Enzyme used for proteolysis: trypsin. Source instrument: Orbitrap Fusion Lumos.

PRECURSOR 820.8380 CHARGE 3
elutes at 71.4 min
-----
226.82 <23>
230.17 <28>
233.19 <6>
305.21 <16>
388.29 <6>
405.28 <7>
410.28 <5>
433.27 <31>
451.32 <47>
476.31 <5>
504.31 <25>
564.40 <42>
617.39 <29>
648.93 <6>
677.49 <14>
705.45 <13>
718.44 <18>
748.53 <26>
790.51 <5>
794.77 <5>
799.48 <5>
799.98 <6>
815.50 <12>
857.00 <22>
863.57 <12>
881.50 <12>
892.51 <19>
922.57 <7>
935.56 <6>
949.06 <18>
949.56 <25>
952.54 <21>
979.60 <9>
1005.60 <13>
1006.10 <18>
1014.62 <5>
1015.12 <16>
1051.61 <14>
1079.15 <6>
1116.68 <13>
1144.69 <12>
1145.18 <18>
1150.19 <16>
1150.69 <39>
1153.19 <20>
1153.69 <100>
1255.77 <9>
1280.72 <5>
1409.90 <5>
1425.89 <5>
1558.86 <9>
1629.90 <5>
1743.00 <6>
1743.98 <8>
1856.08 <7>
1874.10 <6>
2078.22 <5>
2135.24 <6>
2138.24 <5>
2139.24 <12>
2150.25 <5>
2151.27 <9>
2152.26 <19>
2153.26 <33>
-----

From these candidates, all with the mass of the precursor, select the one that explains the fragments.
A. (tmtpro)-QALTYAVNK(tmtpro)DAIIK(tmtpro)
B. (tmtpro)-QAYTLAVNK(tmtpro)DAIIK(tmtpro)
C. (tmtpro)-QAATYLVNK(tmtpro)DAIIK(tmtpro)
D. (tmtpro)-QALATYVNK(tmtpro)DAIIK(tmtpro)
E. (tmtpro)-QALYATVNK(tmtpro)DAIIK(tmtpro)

Which one? A, (tmtpro)-QALTYAVNK(tmtpro)DAIIK(tmtpro).

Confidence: 99%
Peak identities: {"451.32": "y1", "564.40": "y2", "677.49": "y3", "748.53": "y4", "1409.90": "y7", "705.45": "y7 2+", "790.51": "y9 2+", "922.57": "y11 2+", "1014.62": "y13 2+", "433.27": "b1", "504.31": "b2", "617.39": "b3", "718.44": "b4", "881.50": "b5", "952.54": "b6", "1051.61": "b7", "799.48": "b9 2+", "857.00": "b10 2+", "892.51": "b11 2+", "949.06": "b12 2+", "1005.60": "b13 2+", "405.28": "a1", "476.31": "a2", "305.21": "whole tag", "799.98": "b9 2+ isotope", "949.56": "b12 2+ isotope", "1006.10": "b13 2+ isotope"}